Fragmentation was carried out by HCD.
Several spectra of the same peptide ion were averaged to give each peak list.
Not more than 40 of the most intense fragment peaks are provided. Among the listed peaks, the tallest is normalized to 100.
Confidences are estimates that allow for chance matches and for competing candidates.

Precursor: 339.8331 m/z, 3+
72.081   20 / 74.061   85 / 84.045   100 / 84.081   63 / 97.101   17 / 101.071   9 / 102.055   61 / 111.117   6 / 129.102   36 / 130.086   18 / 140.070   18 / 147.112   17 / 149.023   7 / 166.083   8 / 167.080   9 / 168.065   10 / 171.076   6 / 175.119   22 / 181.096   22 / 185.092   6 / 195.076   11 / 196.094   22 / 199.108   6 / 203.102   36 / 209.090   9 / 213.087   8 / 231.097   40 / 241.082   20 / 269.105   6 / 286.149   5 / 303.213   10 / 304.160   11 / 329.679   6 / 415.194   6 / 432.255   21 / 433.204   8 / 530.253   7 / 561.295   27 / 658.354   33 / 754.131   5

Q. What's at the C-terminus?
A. Lysine, i.e. K.

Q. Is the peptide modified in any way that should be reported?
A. None to report.

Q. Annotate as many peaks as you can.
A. y1 +K (147.112), y1^2 (74.061), y2 +R (303.213), y3 +E (432.255), y4 +E (561.295), y5 +P (658.354), y5^2 (329.679), b2 +TE (231.097), y1-H2O (129.102), y1-NH3 (130.086), b2-H2O (213.087), a2 (203.102), int(EER) (415.194), imm E-H2O (84.045), imm K-NH3 (84.081), imm E (102.055)

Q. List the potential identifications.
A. TEEPEERK
Confidence: 99%